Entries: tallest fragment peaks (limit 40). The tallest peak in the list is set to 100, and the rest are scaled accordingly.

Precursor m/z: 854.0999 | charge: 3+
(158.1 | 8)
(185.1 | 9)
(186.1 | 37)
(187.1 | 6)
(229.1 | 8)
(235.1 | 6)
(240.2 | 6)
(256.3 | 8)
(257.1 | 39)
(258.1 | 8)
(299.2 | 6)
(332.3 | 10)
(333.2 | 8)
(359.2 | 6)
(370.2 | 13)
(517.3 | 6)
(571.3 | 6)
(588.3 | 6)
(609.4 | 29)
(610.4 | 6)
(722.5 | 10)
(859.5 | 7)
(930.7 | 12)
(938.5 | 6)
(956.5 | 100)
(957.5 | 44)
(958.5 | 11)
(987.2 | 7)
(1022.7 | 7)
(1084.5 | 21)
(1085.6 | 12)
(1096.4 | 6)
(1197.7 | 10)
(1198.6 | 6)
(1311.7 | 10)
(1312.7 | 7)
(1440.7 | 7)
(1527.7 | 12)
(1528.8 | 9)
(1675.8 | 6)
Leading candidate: NAALFALGQFSENLQPHISSYSR(+10) [very high, 99%]
Modified residues: a heavy SILAC label on R23
Molecular formula: C108[13C]6H172N28[15N]4O35
Calculated mass: 2559.2746 Da
Precursor mass error: +1.3 ppm
Share of listed intensity explained: 86%
Bond coverage: 16 of 22
Species: Homo sapiens
Neutral mass: 2559.278 Da
Annotation: 158.1 a(2), 185.1 y(1), 186.1 b(2), 229.1 a(3), 240.2 b(3)-NH3, 257.1 b(3), 370.2 b(4), 517.3 b(5), 571.3 b(6)-NH3, 588.3 b(6), 609.4 y(5), 610.4 y(5) isotope, 722.5 y(6), 859.5 y(7), 930.7 y(16)^2+, 938.5 y(8)-H2O, 956.5 y(8), 957.5 y(8) isotope, 987.2 y(17)^2+, 1022.7 y(18)^2+, 1084.5 y(9), 1085.6 y(9) isotope, 1096.4 y(19)^2+, 1197.7 y(10), 1198.6 y(10) isotope, 1311.7 y(11), 1312.7 y(11) isotope, 1440.7 y(12), 1527.7 y(13), 1528.8 y(13) isotope

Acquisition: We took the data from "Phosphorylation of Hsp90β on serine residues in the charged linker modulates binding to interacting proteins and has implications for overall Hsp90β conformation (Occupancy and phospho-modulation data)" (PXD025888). Source organism: Homo sapiens. Analysis was carried out on Orbitrap Fusion. The fragment scans are low resolution (about ±0.5 m/z).